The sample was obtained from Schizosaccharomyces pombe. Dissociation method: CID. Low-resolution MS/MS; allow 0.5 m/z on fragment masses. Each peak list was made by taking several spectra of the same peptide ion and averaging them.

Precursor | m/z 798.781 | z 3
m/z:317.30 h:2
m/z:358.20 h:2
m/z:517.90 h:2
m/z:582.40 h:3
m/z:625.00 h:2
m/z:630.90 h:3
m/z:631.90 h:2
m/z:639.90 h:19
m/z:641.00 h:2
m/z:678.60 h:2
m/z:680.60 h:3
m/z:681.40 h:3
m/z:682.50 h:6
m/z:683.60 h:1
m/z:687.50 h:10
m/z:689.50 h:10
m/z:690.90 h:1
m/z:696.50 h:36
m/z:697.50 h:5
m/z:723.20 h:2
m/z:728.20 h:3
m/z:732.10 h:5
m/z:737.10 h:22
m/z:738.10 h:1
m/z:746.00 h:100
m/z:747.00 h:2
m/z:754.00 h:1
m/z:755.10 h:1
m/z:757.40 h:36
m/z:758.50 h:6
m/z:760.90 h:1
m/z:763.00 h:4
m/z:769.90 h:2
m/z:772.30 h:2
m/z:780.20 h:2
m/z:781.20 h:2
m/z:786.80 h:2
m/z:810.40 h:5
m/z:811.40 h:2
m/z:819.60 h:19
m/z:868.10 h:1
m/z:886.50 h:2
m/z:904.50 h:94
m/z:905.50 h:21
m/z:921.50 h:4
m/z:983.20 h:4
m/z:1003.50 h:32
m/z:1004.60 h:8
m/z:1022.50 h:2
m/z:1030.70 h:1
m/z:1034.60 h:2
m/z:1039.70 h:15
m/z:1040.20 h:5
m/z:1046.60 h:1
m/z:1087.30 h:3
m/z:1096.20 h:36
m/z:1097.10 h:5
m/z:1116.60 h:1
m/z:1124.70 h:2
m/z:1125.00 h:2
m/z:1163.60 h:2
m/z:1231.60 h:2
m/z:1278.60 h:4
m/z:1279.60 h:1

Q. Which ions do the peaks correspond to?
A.
317.30,y3
757.40,y7
904.50,y8
1003.50,y9
1231.60,y11
1040.20,y19^2
921.50,b9
1034.60,b10
1163.60,b11
582.40,b11^2
1278.60,b12
639.90,b12^2
696.50,b13^2
746.00,b14^2
819.60,b15^2
983.20,b18^2
1039.70,b19^2
1096.20,b20^2
1124.70,b21^2
687.50,b13-H2O^2
810.40,b15-H2O^2
737.10,b14-H2O^2 or y13^2
758.50,y7+i
905.50,y8+i
1279.60,b12+i

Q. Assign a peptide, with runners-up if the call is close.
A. TLTAVHNAILEDIVFPTEIIGK
Match confidence: near certain, 99%

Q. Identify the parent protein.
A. Small ribosomal subunit protein eS7 (rps7, Q10101), residues 119 to 140.